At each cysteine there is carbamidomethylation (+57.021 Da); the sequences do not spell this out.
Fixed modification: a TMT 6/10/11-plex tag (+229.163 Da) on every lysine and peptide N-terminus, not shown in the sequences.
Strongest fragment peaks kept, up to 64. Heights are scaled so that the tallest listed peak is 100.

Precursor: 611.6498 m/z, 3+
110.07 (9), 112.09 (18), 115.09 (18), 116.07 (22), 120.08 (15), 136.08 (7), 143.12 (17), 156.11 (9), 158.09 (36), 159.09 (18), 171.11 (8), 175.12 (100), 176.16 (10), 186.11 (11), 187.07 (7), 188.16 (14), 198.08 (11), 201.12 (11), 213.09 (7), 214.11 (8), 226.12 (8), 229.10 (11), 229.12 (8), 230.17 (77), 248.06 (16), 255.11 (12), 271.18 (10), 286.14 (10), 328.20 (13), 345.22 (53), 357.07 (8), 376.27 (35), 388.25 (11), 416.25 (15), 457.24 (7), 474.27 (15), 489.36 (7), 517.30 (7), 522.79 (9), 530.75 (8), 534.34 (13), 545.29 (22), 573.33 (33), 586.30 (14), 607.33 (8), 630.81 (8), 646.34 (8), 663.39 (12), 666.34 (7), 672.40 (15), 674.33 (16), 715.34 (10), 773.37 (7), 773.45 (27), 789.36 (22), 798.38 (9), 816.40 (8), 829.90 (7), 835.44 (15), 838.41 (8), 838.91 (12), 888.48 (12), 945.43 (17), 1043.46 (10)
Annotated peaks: y1 +R (175.12) | y3 +GL (345.22) | y4 +E (474.27) | y5 +V (573.33) | y6 +V (672.40) | y7 +T (773.45) | y8 +D (888.48) | y9++ +R (522.79) | b1 +W (416.25) | b2 +E (545.29) | b3 +E (674.33) | b4 +D (789.36) | b6++ +RD (530.75) | b8++ +TV (630.81) | b11++ +VEG (773.37) | y1-NH3 (158.09) | y2-NH3 (271.18) | y3-NH3 (328.20) | y4-NH3 (457.24) | b6-NH3 (1043.46) | a1 (388.25) | a2 (517.30) | a3 (646.34) | int. GL-CO (143.12) | int. GL (171.11) | int. EG (187.07) | int. TV (201.12) | int. VE (229.12) | int. VEG (286.14) | Imm-R-NH3 (112.09) | Imm-W (159.09) | tag ion (230.17)
Call: WEEDRDTVVEGLR
Confidence: confident, 99%
Calculated mass: 1831.9267 Da; Mass error: +0.5 ppm; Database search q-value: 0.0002; Taxon: Homo sapiens; Neutral mass: 1831.928 Da

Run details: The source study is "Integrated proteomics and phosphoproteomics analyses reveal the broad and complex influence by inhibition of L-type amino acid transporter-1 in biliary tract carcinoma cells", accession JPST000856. Derived from Homo sapiens. Sample conditions: strain: KKU-100; material: biliary tract cancer cells; extract: whole proteome. Digest: trypsin. Measured on Q Exactive.